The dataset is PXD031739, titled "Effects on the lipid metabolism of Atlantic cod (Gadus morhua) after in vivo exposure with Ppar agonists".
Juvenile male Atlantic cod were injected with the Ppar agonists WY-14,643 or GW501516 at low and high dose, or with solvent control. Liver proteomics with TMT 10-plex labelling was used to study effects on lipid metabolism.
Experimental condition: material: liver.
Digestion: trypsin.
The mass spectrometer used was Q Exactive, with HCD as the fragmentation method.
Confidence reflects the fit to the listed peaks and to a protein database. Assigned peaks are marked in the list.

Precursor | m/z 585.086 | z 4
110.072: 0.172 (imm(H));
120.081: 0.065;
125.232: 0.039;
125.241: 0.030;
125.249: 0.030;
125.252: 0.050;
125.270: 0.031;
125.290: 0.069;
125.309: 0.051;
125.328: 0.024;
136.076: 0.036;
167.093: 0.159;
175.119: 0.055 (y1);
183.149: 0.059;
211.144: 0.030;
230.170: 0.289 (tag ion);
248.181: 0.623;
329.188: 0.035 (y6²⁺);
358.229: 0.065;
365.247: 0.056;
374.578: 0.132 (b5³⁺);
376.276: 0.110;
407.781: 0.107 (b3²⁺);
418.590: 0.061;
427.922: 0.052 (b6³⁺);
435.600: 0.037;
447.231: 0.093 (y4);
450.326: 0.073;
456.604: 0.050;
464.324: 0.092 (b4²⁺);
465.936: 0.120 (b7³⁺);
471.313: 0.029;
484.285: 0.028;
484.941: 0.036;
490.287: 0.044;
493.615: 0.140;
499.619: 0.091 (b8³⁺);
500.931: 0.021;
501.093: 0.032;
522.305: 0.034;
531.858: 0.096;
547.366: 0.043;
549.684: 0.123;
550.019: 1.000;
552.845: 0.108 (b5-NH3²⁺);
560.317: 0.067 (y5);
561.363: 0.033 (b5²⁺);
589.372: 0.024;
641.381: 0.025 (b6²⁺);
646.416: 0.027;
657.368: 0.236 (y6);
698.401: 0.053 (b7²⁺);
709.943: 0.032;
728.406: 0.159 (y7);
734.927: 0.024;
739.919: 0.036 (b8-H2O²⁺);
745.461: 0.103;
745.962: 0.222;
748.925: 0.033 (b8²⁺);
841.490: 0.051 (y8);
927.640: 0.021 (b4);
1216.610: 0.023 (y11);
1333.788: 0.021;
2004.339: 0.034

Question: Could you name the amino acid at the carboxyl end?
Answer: R = arginine.

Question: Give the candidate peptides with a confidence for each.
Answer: (tmt)-K(tmt)LNIH(cam)C(cam)NTIAPIANSR
Posterior probability: 0.90

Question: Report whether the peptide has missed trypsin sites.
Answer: Uncut after K1; total 1.

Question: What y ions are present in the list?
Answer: y1, y4, y5, y6, y7, y8 and y11.

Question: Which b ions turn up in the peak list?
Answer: b3, b4, b5, b6, b7 and b8.

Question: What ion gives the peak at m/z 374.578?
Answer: The peak at m/z 374.578 comes from b5³⁺, that is, the first 5 residues (KLNIH), charge 3+.